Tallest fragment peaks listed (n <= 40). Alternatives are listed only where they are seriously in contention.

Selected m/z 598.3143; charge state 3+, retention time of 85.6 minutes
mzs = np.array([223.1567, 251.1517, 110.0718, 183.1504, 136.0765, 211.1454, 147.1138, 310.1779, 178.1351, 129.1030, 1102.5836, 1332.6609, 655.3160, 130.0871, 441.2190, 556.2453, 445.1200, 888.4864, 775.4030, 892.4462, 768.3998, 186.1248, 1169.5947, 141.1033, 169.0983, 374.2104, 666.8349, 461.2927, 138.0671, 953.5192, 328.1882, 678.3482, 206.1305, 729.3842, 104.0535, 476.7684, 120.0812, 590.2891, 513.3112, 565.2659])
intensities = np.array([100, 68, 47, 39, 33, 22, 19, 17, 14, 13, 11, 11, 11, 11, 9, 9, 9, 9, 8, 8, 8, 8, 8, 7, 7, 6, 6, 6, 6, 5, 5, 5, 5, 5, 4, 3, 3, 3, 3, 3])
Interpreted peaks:
| m/z | ion |
|---|---|
| 147.1138 | y1 +K |
| 310.1779 | y2 +Y |
| 441.2190 | y3 +M |
| 556.2453 | y4 +D |
| 655.3160 | y5 +V |
| 768.3998 | y6 +I |
| 953.5192 | y7 +K[Carbamidomethyl] |
| 1169.5947 | y9 +SE |
| 1332.6609 | y10 +Y |
| 666.8349 | y10^2+ |
| 251.1517 | b2 +HL |
| 461.2927 | b4 +PI |
| 129.1030 | y1-H2O |
| 130.0871 | y1-NH3 |
| 223.1567 | a2 |
| 183.1504 | int. LP-CO |
| 211.1454 | int. LP |
| 328.1882 | int. IVD |
| 374.2104 | int. PIY |
| 513.3112 | int. K[Carbamidomethyl]IVD |
| 565.2659 | int. YSEK[Carbamidomethyl] |
| 590.2891 | int. PIYSE |
| 775.4030 | int. PIYSEK[Carbamidomethyl] |
| 104.0535 | immonium M |
| 110.0718 | immonium H |
| 136.0765 | immonium Y |
Leading candidate: HLPIYSEK[Carbamidomethyl]IVDMYK
Conf.: 90%
Modified residues: carbamidomethylation on K8 | Theoretical neutral mass: 1791.9229 Da | Precursor mass error: -1.0 ppm | Share of listed intensity explained: 83% | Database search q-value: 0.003 | From protein: Myosin-11 (MYH11, P35749) | Order taken from the database: H1-L2, P3-I4, S6-E7

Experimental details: The sample analysed here came from Homo sapiens. Conditions of this sample: material: umbilical artery; treatment: decellularized (CHAPS then SDS detergent). The proteins had been digested by trypsin. Setup: LTQ, HCD.